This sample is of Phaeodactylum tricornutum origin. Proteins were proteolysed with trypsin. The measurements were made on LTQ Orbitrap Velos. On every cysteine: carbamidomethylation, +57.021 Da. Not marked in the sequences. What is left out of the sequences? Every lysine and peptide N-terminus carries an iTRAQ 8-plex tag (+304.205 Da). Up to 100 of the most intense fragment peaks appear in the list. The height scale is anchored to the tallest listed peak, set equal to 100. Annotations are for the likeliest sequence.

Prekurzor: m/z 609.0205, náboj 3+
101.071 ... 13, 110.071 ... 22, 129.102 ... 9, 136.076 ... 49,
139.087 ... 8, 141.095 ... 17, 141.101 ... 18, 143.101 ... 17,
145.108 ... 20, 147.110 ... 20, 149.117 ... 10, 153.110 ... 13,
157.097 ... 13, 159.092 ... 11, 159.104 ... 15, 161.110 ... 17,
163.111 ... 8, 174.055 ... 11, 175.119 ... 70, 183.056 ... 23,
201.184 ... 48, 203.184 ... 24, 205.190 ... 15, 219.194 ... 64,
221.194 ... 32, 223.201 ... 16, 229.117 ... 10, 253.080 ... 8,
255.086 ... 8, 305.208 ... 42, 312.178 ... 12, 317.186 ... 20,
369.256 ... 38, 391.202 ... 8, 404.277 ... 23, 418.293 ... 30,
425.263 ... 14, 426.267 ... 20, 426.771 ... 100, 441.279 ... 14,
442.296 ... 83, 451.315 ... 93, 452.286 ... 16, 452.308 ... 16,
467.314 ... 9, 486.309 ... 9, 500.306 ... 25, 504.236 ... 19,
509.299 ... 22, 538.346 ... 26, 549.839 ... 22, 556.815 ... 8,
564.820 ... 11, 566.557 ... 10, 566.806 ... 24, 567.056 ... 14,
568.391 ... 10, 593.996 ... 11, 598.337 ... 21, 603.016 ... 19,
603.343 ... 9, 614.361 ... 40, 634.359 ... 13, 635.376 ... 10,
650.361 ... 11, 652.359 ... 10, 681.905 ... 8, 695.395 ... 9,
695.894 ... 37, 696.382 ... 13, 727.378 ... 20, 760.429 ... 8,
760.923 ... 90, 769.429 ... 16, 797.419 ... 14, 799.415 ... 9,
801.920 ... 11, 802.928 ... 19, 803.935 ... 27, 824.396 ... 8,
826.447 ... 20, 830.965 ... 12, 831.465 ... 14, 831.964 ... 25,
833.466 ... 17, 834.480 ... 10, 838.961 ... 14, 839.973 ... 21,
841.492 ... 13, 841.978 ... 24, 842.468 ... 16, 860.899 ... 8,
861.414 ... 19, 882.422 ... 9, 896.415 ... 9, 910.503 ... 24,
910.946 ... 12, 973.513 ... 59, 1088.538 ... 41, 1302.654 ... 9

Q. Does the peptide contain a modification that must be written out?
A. None.

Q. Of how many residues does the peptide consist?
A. Number of residues: 9.

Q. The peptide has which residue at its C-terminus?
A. R, that is, arginine.

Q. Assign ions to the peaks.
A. imm Y at 136.08; y1 at 175.12; b1++ at 369.26; b2++ at 426.77; b3++ at 500.31; b4++ at 549.84; y4 at 598.34; prec-H2O+++ at 603.02; prec-NH3+++ at 603.34; b5++ at 614.36; b6++ at 695.89; y5 at 727.38; b7-H2O++ at 760.43; b7-NH3++ at 760.92; b7++ at 769.43; y6 at 826.45; y7 at 973.51; y8 at 1088.54

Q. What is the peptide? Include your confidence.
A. KDFVEYFIR
Match confidence: 99%
Also possible: none

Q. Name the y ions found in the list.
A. y1, y4, y5, y6, y7 and y8.

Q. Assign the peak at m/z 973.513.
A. m/z 973.513 is labelled y7, which refers to the last 7 residues (FVEYFIR), charge 1+.